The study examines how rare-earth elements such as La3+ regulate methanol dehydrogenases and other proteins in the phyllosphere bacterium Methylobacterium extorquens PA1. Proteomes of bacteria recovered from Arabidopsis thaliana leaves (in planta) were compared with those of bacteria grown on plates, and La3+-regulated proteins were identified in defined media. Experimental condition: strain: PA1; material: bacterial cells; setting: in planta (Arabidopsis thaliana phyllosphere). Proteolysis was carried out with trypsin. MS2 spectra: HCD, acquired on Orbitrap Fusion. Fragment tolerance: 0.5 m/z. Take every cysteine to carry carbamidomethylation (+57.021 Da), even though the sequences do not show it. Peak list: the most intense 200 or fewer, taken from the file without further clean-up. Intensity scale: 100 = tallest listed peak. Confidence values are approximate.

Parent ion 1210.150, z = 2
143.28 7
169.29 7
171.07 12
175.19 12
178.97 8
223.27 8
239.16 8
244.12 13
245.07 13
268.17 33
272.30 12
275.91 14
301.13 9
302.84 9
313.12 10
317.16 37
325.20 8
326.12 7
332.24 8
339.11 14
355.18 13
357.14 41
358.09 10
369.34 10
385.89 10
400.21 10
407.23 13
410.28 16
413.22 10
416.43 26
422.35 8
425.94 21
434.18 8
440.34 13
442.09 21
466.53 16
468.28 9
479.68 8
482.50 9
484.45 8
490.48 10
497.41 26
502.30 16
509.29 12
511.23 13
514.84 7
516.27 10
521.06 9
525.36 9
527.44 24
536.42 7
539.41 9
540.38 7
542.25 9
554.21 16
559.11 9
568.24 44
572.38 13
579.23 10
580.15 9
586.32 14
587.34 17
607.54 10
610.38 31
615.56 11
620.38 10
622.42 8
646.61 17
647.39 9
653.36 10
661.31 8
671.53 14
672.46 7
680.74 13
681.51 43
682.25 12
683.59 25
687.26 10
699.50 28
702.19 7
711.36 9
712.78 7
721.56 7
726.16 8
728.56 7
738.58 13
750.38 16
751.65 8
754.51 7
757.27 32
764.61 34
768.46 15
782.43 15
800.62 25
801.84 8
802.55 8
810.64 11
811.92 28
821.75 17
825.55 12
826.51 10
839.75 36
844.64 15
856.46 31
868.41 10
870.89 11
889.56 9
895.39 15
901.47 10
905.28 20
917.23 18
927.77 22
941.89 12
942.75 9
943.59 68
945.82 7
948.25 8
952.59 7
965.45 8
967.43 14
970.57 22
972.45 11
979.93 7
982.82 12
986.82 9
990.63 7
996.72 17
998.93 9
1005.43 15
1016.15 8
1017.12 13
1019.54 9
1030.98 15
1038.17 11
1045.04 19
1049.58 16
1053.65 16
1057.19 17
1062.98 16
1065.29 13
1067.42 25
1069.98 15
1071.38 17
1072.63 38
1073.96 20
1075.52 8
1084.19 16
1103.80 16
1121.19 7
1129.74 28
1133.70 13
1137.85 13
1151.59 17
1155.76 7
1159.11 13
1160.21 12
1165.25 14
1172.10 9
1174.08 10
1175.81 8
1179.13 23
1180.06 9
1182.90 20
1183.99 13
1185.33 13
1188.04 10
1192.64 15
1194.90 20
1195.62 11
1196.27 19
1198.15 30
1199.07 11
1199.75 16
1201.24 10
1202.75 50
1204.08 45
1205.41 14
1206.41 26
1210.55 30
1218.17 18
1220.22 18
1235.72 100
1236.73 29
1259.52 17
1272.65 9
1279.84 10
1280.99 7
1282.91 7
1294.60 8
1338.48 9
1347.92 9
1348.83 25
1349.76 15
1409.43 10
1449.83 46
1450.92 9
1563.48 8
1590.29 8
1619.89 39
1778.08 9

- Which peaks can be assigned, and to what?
  175.19 y1, 317.16 y3, 416.43 y4, 943.59 y9, 1072.63 y10, 1235.72 y11, 1348.83 y12, 1449.83 y13, 1619.89 y15, 810.64 y15 2+, 996.72 y19 2+, 357.14 b4, 586.32 b7, 699.50 b8, 800.62 b9, 970.57 b11, 1347.92 b14, 497.41 y5-H2O, 268.17 b3-H2O, 410.28 b5-H2O, 681.51 b8-H2O, 952.59 b11-H2O, 1053.65 b12-H2O, 671.53 a8, 1201.24 parent-H2O 2+, 358.09 b4 isotope, 1236.73 y11 isotope, 1349.76 y12 isotope, 1450.92 y13 isotope

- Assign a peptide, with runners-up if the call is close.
  - ATLAATGLTGITLYEPAEMVVAAR | 99%

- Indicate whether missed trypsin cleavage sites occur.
  Missed sites: 0.

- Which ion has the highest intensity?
  The peak at m/z 1235.72 belongs to y11, i.e. the last 11 residues (YEPAEMVVAAR), charge 1+.